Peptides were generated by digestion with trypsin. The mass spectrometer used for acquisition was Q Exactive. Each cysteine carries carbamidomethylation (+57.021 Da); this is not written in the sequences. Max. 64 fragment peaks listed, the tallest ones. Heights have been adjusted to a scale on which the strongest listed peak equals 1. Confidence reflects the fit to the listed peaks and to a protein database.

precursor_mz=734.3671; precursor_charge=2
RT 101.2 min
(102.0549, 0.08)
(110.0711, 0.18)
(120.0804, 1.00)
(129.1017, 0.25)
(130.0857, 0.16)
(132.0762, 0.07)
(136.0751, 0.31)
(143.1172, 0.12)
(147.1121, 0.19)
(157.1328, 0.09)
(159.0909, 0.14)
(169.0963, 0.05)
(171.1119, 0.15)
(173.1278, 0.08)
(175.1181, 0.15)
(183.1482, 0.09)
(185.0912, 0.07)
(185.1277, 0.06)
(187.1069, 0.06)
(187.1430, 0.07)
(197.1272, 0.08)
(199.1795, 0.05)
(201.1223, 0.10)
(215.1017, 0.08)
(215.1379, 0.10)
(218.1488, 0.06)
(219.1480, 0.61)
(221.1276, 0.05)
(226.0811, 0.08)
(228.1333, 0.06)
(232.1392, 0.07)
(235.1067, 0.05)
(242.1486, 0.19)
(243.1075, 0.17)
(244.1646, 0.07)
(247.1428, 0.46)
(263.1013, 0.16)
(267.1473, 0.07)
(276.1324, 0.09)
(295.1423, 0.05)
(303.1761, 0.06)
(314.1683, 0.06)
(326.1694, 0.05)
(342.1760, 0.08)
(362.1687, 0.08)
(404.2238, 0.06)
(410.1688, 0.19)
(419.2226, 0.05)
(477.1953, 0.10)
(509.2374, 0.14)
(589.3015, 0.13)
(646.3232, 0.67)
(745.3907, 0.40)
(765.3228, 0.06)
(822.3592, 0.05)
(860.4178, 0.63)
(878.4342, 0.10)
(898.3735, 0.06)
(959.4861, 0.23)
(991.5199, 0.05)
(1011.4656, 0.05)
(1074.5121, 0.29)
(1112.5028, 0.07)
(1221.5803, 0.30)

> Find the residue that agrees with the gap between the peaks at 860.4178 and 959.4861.
Here the gap is 99.0683, a match for valine (V) with its residue mass of 99.0684.

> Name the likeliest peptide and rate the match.
VFFDVDVGGQTAGR 99%

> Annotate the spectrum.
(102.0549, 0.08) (?)
(110.0711, 0.18) (?)
(120.0804, 1.00) (F immonium)
(129.1017, 0.25) (?)
(130.0857, 0.16) (?)
(132.0762, 0.07) (?)
(136.0751, 0.31) (?)
(143.1172, 0.12) (?)
(147.1121, 0.19) (?)
(157.1328, 0.09) (?)
(159.0909, 0.14) (?)
(169.0963, 0.05) (?)
(171.1119, 0.15) (?)
(173.1278, 0.08) (?)
(175.1181, 0.15) (y1)
(183.1482, 0.09) (?)
(185.0912, 0.07) (?)
(185.1277, 0.06) (?)
(187.1069, 0.06) (internal DV-28)
(187.1430, 0.07) (?)
(197.1272, 0.08) (?)
(199.1795, 0.05) (?)
(201.1223, 0.10) (?)
(215.1017, 0.08) (internal DV)
(215.1379, 0.10) (?)
(218.1488, 0.06) (?)
(219.1480, 0.61) (a2)
(221.1276, 0.05) (?)
(226.0811, 0.08) (?)
(228.1333, 0.06) (?)
(232.1392, 0.07) (y2)
(235.1067, 0.05) (internal FD-28)
(242.1486, 0.19) (?)
(243.1075, 0.17) (?)
(244.1646, 0.07) (?)
(247.1428, 0.46) (b2)
(263.1013, 0.16) (internal FD)
(267.1473, 0.07) (internal FF-28)
(276.1324, 0.09) (?)
(295.1423, 0.05) (internal FF)
(303.1761, 0.06) (y3)
(314.1683, 0.06) (internal VDV)
(326.1694, 0.05) (?)
(342.1760, 0.08) (?)
(362.1687, 0.08) (internal FDV)
(404.2238, 0.06) (y4)
(410.1688, 0.19) (internal FFD)
(419.2226, 0.05) (?)
(477.1953, 0.10) (internal FDVD)
(509.2374, 0.14) (b4)
(589.3015, 0.13) (y6)
(646.3232, 0.67) (y7)
(745.3907, 0.40) (y8)
(765.3228, 0.06) (?)
(822.3592, 0.05) (?)
(860.4178, 0.63) (y9)
(878.4342, 0.10) (?)
(898.3735, 0.06) (?)
(959.4861, 0.23) (y10)
(991.5199, 0.05) (?)
(1011.4656, 0.05) (?)
(1074.5121, 0.29) (y11)
(1112.5028, 0.07) (?)
(1221.5803, 0.30) (y12)
Probably mixed in: NQVQTPLDNTTISLQMGTNK/3 at m/z 735.04, with y1 147.1121, b2 243.1075, b3 342.1760, y4 419.2226, y8 878.4342, y9 991.5199